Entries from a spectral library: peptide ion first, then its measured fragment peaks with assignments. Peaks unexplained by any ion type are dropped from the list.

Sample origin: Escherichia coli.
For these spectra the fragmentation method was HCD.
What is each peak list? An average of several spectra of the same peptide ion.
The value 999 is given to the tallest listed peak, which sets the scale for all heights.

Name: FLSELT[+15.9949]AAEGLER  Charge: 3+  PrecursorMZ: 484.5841
120.081|999 [F immonium]
474.267|346 [y4]
175.119|324 [y1]
233.165|279 [a2]
258.108|225 [AEG internal]
603.305|224 [y5]
674.346|152 [y6]
261.160|95 [b2]
745.385|86 [y7]
Probability: 0.99